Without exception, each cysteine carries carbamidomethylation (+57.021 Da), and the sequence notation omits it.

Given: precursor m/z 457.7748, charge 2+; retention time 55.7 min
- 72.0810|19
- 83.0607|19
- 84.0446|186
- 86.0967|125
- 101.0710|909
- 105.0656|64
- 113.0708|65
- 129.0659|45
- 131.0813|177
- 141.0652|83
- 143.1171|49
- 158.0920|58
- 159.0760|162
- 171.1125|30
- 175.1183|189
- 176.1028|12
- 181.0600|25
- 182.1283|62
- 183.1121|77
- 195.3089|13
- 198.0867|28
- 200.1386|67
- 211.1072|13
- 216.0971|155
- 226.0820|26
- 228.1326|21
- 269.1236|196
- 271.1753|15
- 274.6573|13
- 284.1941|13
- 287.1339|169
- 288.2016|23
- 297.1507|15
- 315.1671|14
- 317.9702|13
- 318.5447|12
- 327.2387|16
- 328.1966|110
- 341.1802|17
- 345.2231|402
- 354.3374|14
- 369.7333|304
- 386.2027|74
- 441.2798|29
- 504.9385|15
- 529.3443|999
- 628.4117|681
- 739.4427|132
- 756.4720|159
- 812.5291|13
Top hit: ASQVAIGIR
Confidence in the match: almost certain
Could also be: none
PTMs: none | Error: +0.6 ppm | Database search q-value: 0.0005 | Protein: Scinderin (Scin, Q60604) | Measured neutral mass: 913.535 Da
Peaks accounted for: 175.1183 (y1), 288.2016 (y2), 345.2231 (y3), 529.3443 (y5), 628.4117 (y6), 756.4720 (y7), 159.0760 (b2), 287.1339 (b3), 386.2027 (b4), 158.0920 (y1-NH3), 271.1753 (y2-NH3), 328.1966 (y3-NH3), 441.2798 (y4-NH3), 739.4427 (y7-NH3), 141.0652 (b2-H2O), 269.1236 (b3-H2O), 131.0813 (a2), 143.1171 (int(VA-CO)), 171.1125 (int(VA)), 198.0867 (int(SQ-H2O)), 200.1386 (int(QV-CO)), 216.0971 (int(SQ)), 228.1326 (int(QV)), 284.1941 (int(VAI)), 315.1671 (int(SQV)), 72.0810 (imm(V)), 84.0446 (imm(Q-NH3)), 86.0967 (imm(L/I)), 101.0710 (imm(Q))

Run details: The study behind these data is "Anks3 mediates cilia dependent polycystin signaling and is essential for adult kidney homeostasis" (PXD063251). Organism(s): Mus musculus. Anti-Anks3 immunoprecipitation with Protein G magnetic beads; SDS-PAGE, 75 kDa band excised, in-gel reduction, alkylation and trypsin digestion; nanoACQUITY C18 nanoLC, Orbitrap HCD MS/MS, label-free quantitation, triplicate injections. For digestion, trypsin was used. Spectra were acquired on Q Exactive Plus.